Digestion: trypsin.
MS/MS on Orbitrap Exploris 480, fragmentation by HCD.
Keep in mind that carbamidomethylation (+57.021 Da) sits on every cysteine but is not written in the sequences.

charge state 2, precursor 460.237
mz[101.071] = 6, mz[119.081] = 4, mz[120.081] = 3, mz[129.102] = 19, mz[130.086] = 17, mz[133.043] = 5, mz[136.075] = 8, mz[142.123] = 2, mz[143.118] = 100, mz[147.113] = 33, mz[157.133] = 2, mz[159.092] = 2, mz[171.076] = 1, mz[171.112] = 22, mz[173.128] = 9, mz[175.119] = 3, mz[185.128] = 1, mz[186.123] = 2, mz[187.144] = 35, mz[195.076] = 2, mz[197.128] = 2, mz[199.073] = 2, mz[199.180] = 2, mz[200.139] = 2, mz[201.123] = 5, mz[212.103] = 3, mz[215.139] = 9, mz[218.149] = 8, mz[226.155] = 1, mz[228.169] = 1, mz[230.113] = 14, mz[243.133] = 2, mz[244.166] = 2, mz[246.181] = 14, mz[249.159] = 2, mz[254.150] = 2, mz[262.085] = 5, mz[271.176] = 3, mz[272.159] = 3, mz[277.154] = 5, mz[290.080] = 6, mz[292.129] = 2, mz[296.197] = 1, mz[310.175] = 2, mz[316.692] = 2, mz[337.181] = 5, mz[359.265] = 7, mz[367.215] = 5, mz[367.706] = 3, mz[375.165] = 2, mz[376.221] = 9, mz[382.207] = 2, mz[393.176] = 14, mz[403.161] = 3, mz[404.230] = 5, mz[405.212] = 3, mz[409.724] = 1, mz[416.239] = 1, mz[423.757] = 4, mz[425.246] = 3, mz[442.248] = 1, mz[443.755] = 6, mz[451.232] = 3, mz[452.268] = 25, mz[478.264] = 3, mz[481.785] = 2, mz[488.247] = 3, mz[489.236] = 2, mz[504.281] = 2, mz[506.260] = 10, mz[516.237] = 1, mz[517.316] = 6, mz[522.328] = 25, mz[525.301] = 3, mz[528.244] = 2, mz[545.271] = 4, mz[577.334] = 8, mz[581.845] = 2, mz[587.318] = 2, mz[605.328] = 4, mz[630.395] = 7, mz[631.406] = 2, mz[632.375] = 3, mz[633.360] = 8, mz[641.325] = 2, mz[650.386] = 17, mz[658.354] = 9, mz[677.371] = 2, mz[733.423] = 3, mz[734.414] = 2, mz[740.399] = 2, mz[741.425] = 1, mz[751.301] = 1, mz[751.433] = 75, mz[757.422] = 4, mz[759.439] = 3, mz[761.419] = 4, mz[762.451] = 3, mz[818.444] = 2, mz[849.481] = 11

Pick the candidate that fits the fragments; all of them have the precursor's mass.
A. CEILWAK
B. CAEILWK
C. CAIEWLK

The answer is CEILWAK, option A. Ion types: b and y; matched: 8 for A, 2 for B and 2 for C.

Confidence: firm
Peak identities:
mz,ion
147.113,y1
129.102,y1-H2O
130.086,y1-NH3
218.149,y2
630.395,y5
290.080,b2
517.316,y4
201.123,y2-NH3
262.085,a2
133.043,a1
404.230,y3
759.439,y6
403.161,b3
451.232,prec-H2O++
159.092,imm W
200.139,y2-H2O
375.165,a3
741.425,y6-H2O